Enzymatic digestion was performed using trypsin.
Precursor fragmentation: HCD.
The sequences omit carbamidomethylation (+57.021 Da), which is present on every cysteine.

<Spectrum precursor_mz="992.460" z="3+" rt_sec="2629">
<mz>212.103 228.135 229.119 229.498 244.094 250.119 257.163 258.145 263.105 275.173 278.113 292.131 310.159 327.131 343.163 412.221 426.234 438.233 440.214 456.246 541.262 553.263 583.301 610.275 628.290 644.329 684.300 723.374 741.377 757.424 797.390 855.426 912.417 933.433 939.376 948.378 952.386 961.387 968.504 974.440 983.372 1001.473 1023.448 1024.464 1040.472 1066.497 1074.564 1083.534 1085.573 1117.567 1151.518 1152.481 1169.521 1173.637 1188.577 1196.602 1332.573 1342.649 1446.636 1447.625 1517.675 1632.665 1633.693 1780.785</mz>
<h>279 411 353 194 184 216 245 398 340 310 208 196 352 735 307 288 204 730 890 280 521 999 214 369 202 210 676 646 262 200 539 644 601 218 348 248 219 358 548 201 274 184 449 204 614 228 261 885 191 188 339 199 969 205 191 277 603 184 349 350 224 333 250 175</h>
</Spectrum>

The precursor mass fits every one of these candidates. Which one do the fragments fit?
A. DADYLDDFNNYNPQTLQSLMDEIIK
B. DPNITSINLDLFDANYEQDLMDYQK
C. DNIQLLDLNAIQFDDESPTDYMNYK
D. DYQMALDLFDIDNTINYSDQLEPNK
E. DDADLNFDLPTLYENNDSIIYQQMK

Candidate B, DPNITSINLDLFDANYEQDLMDYQK. Matched ions (b and y): 0 for A, 21 for B, 1 for C, 0 for D and 0 for E.

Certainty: almost certain
Labelled peaks:
553.26: y4+
1169.52: y9+
440.21: b4+
1083.53: b10+
327.13: b3+
438.23: y3+
684.30: y5+
723.37: b7-H2O+
855.43: b8+
1040.47: y8+
1332.57: y10+
912.42: y7+
968.50: b9+
797.39: y6+
541.26: b5+
1023.45: y8-NH3+
228.14: internal-NI
258.15: y2-NH3+
610.28: b6-H2O+
229.12: internal-LD
1446.64: y11+
263.11: internal-FD
1151.52: y9-H2O+
1632.67: y13+
275.17: y2+
343.16: internal-NLD
412.22: a4+
456.25: internal-INLD
212.10: internal-PN
1196.60: b11+
741.38: b7+
257.16: y2-H2O+
1066.50: b10-NH3+
1517.68: y12+
250.12: internal-NY-CO
278.11: internal-NY
426.23: internal-PNIT
628.29: b6+
1152.48: y9-NH3+
292.13: internal-YQ
244.09: internal-QD